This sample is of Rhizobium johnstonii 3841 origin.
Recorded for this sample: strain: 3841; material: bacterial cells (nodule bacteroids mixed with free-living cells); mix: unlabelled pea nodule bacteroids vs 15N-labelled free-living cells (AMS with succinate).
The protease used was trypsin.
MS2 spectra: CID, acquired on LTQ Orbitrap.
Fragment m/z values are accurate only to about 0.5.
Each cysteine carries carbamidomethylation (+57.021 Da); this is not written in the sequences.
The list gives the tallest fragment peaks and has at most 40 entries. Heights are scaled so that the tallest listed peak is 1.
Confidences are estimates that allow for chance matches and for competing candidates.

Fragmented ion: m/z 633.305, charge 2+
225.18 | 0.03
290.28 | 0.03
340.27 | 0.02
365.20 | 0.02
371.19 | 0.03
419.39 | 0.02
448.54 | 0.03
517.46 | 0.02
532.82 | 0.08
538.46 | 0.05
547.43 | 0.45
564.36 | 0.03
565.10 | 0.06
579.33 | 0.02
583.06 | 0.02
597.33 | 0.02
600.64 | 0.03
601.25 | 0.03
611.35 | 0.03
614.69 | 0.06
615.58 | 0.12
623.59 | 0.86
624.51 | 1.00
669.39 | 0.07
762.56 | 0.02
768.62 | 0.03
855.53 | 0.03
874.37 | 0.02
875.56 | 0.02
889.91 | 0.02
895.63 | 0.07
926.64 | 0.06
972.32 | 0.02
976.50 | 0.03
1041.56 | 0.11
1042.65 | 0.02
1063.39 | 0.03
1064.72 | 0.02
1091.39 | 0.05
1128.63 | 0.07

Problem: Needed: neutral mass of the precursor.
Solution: 1264.595 Da, the result of (m/z minus 1.00728) times 2.

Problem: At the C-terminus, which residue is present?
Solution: Arginine, i.e. R.

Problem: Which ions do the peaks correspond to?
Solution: 225.18 b2, 290.28 y2, 340.27 b3, 579.33 b6-H2O, 597.33 b6, 624.51 precursor-H2O++, 669.39 y5, 768.62 y6, 855.53 y7, 926.64 y8, 976.50 b9, 1041.56 y9, 1042.65 y9 isotope, 1128.63 y10

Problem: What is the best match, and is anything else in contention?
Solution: HSDASVHIEDR (0.90)

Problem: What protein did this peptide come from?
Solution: Probable branched-chain-amino-acid aminotransferase (RL2283, Q1MGZ2), residues 14 to 24.